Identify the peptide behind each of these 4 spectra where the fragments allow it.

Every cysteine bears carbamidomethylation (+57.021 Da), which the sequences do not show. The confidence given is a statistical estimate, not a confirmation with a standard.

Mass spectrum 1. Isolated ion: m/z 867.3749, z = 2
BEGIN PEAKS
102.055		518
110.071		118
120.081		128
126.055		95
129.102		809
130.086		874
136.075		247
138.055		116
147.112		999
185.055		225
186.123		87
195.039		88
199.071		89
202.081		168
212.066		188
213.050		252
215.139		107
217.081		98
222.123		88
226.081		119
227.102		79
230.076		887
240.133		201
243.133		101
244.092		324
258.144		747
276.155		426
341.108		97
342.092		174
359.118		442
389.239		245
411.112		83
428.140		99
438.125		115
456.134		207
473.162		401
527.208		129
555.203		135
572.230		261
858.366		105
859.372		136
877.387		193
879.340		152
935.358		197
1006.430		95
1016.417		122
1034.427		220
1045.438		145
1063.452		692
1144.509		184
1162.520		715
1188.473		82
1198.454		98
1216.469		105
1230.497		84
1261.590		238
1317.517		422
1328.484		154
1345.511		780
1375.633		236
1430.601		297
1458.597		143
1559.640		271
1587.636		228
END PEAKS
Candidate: DNENVVGEYSSELEK with a sodium ion in place of a proton (+21.982 Da); the site is not settled [0.90]
Labelled peaks: 102.055 -> immonium E, 129.102 -> y1-H2O, 130.086 -> y1-NH3, 136.075 -> immonium Y, 147.112 -> y1, 199.071 -> internal SE-H2O, 202.081 -> a2, 212.066 -> b2-H2O, 213.050 -> b2-NH3, 215.139 -> internal EL-CO, 217.081 -> internal SE, 226.081 -> internal NE-H2O, 230.076 -> b2, 243.133 -> internal EL, 244.092 -> internal NE, 258.144 -> y2-H2O, 276.155 -> y2, 341.108 -> b3-H2O, 342.092 -> b3-NH3, 359.118 -> b3, 389.239 -> y3, 456.134 -> b4-NH3, 473.162 -> b4, 555.203 -> b5-NH3, 572.230 -> b5, 858.366 -> parent-H2O(2+), 879.340 -> b8, 1006.430 -> y8, 1045.438 -> y9-H2O, 1063.452 -> y9, 1144.509 -> y10-H2O, 1162.520 -> y10, 1188.473 -> a11, 1198.454 -> b11-H2O, 1216.469 -> b11, 1261.590 -> y11, 1317.517 -> a12, 1328.484 -> b12-NH3, 1345.511 -> b12, 1375.633 -> y12, 1430.601 -> a13, 1458.597 -> b13, 1559.640 -> a14, 1587.636 -> b14

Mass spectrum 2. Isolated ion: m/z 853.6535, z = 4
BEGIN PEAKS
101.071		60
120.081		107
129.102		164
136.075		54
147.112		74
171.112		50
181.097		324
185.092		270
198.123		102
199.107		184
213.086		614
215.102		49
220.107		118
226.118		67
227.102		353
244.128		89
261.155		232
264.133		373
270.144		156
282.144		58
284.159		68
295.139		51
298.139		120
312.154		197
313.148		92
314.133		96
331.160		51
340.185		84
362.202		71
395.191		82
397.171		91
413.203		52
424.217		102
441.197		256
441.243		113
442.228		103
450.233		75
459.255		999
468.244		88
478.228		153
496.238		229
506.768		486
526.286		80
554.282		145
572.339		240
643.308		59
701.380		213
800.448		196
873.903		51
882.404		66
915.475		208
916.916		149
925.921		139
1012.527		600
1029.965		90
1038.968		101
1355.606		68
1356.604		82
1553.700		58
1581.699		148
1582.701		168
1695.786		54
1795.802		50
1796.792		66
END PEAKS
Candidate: none found

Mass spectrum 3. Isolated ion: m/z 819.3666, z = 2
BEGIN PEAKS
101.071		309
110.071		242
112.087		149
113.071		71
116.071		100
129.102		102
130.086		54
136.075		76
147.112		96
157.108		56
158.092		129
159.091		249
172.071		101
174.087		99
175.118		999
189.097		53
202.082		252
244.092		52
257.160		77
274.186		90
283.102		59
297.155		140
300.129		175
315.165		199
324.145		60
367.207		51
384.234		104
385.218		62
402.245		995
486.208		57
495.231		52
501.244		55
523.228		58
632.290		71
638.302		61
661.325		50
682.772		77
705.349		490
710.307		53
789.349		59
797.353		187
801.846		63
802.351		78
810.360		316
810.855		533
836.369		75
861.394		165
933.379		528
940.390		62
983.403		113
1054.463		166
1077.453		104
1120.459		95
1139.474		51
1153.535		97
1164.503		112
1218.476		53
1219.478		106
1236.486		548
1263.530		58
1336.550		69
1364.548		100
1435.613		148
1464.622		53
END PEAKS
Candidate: NSLWHTGDTSDQVR plus a sodium ion in place of a proton (+21.982 Da), site not determined [0.90]
Labelled peaks: 101.071 -> immonium Q, 110.071 -> immonium H, 112.087 -> immonium R-NH3, 157.108 -> y1-H2O, 158.092 -> y1-NH3, 159.091 -> immonium W, 174.087 -> a2, 175.118 -> y1, 202.082 -> b2, 244.092 -> internal DQ, 257.160 -> y2-NH3, 274.186 -> y2, 297.155 -> b3-H2O, 315.165 -> b3, 324.145 -> internal WH, 384.234 -> y3-H2O, 385.218 -> y3-NH3, 402.245 -> y3, 501.244 -> b4, 638.302 -> b5, 682.772 -> b12(2+), 705.349 -> y6, 810.360 -> parent-H2O(2+), 810.855 -> parent-NH3(2+), 933.379 -> b8, 983.403 -> y9-NH3, 1120.459 -> y10-NH3, 1218.476 -> b11-H2O, 1236.486 -> b11, 1336.550 -> a12, 1364.548 -> b12

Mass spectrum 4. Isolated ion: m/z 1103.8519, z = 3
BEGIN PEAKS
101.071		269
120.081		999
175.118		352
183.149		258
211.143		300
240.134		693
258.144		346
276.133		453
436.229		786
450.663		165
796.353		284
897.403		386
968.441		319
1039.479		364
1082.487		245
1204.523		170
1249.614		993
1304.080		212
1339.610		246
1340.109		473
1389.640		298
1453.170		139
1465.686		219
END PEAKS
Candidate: GSLFQVASLQDCFLQQSEPLAATSTGDFNR + a sodium ion in place of a proton (+21.982 Da) (site open) [0.40] / another sequence or form [0.60]
Labelled peaks: 101.071 -> immonium Q, 120.081 -> immonium F, 175.118 -> y1, 183.149 -> internal PL-CO, 211.143 -> internal PL, 240.134 -> b3-H2O, 258.144 -> b3, 276.133 -> y4(2+), 436.229 -> y3, 796.353 -> y7, 897.403 -> y8, 968.441 -> y9, 1039.479 -> y10, 1082.487 -> y19(2+), 1249.614 -> y12, 1304.080 -> y23(2+), 1339.610 -> y24(2+), 1340.109 -> y24(2+) isotope, 1453.170 -> y26(2+)

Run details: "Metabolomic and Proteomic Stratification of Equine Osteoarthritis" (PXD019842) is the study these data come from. The analysed material came from Equus caballus. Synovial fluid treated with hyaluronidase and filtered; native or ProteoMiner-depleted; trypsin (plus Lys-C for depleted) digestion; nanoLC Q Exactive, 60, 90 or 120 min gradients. Peptides were produced with trypsin as the protease. Note that the instrument was Q Exactive.